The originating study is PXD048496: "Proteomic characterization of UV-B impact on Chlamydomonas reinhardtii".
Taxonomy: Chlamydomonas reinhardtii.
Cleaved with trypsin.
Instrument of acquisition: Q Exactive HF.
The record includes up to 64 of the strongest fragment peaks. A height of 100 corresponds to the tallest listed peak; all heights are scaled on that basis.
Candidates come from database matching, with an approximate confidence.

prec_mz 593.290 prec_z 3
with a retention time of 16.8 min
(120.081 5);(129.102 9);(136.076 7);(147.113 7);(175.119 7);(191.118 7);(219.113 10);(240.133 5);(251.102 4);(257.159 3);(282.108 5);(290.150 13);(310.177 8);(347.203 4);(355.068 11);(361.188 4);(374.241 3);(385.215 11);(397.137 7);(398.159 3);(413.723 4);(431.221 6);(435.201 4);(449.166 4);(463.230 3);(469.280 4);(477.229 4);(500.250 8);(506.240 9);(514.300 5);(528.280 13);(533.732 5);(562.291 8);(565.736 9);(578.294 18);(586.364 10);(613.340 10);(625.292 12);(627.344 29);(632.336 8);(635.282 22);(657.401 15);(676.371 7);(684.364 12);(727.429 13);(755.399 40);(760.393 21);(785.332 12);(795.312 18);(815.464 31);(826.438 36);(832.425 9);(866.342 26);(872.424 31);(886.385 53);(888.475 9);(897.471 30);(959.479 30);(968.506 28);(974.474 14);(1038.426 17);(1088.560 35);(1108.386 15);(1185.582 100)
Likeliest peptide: NKGVEVLTAAC[Carbamidomethyl]EAC[Carbamidomethyl]QK
Match confidence: 0.99
Molecular formula: C72H124N22O26S2
Monoisotopic mass: 1776.8499 Da
Share of listed intensity explained: 18%
Backbone bonds with an ion: 9 of 15
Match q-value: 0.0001
Taxon: Chlamydomonas reinhardtii
Neutral mass: 1776.848 Da
Residues whose order the peaks leave open: N1-E5, T8-A9, C14-Q15
Peak assignments: y_1-H2O = 129.10; y_1 = 147.11; b_4-H2O^2+ = 191.12; y_2-H2O = 257.16; y_6^2+ = 398.16; y_3 = 435.20; y_4 = 506.24; b_5 = 528.28; b_6 = 627.34; y_5 = 635.28; y_6 = 795.31; y_7 = 866.34; y_9 = 1038.43
Likely also present: AFAAAAALDTHK/2 at m/z 593.82, with b_2 = 219.11; b_3 = 290.15; b_4 = 361.19; y_6 = 684.36; y_7 = 755.40; y_8 = 826.44